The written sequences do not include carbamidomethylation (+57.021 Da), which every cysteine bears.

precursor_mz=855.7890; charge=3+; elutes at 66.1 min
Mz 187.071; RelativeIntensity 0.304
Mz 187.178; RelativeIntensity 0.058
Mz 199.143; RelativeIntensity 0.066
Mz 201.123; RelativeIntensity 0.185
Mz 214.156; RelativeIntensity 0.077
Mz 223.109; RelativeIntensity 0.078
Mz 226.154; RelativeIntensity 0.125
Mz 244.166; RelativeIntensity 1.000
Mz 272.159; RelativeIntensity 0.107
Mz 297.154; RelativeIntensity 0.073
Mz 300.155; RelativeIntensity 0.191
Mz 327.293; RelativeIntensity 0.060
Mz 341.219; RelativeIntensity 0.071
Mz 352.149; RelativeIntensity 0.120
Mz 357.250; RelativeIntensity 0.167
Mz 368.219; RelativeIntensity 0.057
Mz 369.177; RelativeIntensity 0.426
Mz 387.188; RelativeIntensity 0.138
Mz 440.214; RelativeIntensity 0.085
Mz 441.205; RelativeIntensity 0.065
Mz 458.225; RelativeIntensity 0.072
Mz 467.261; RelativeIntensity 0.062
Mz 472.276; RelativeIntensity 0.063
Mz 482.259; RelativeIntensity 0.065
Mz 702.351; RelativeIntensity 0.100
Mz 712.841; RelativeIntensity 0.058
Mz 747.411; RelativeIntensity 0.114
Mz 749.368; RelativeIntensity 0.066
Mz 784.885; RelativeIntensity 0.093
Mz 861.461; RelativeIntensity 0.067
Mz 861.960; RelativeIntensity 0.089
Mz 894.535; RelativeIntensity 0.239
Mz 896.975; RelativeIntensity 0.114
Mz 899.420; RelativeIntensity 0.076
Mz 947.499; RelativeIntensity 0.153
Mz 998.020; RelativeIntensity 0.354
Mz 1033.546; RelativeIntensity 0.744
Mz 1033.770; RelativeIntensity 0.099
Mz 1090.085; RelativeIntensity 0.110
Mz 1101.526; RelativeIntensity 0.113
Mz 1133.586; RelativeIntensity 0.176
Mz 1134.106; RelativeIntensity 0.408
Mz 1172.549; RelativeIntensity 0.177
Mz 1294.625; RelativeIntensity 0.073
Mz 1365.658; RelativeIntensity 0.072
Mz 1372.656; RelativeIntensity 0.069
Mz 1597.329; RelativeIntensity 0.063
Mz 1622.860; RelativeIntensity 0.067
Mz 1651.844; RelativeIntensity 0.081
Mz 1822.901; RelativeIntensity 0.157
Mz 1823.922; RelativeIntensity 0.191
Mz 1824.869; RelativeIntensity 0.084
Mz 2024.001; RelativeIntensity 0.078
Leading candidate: GEISIATTAVEGAERADPAQVAALPK
Estimated probability: 99%
Runners-up: none close
Mods: none | Theoretical neutral mass: 2564.3446 Da | Precursor error: +0.2 ppm | Matched intensity: 65% | Cleavages seen: 13 of 25 | Protein: Inorganic pyrophosphatase (ASPBRDRAFT_117387, A0A1L9UVQ2) | Residues: 238-263 | Taxon: Aspergillus brasiliensis | Precursor neutral mass: 2564.345 Da | Residues whose order the peaks leave open: G1-E2, G12-D17, P18-A23, P25-K26
Fragment assignments: y2 +PK = 244.166, y3 +L = 357.250, y9 = 894.535, y15++ = 747.411, y16 +E = 1622.860, y17++ +V = 861.461, y18++ +A = 896.975, y19++ +T = 947.499, y20++ +T = 998.020, y21++ +A = 1033.546, y22++ +I = 1090.085, y23++ +S = 1133.586, b2 +GE = 187.071, b3 +I = 300.155, b4 +S = 387.188, y2-H2O = 226.154, b4-H2O = 369.177, b5-H2O = 482.259, b19-NH3 = 1822.901, a3 = 272.159, int IS = 201.123, int PAQ = 297.154, int PAQVA = 467.261, y17++ iso1 = 861.960

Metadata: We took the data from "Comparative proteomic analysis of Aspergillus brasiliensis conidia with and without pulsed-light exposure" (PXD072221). The sample derives from Aspergillus brasiliensis CBS 101740. The sample: strain: CBS 101740; material: conidia; treatment: untreated control; dose: 0 J/cm2. Proteolysis: trypsin. Acquisition was done on Q Exactive HF.